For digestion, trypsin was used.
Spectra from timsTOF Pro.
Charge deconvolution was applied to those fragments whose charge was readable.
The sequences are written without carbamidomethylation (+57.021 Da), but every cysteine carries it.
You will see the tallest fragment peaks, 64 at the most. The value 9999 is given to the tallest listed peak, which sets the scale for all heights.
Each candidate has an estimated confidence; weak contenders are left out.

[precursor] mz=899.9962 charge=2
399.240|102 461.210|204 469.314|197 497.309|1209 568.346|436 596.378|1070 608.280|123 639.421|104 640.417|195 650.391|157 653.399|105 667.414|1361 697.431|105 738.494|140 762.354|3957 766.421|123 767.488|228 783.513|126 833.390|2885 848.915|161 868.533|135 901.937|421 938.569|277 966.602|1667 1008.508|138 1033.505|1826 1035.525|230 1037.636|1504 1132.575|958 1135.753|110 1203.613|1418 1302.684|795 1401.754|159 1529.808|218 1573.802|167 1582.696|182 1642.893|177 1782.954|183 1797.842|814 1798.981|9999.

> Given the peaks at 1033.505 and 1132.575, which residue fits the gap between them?
The spacing comes out at 99.070. That corresponds to valine (V), residue mass 99.068.

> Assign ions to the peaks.
461.210 (y(4)); 608.280 (y(5)); 762.354 (y(7)); 833.390 (y(8)); 1033.505 (y(9)); 1132.575 (y(10)); 1203.613 (y(11)); 1302.684 (y(12)); 1401.754 (y(13)); 1529.808 (y(14)); 1642.893 (y(15)); 497.309 (b(5)); 596.378 (b(6)); 667.414 (b(7)); 966.602 (b(9)); 1037.636 (b(10)); 650.391 (b(7)-NH3); 469.314 (a(5)); 639.421 (a(7)); 1798.981 (precursor)

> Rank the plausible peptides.
VGLQVVAVK(lac)APGFGDNR
How sure: very likely, 90%

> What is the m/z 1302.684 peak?
For m/z 1302.684, the assignment is y(12): the last 12 residues (VAVKAPGFGDNR), charge 1+.

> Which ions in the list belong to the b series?
b5, b6, b7, b9 and b10.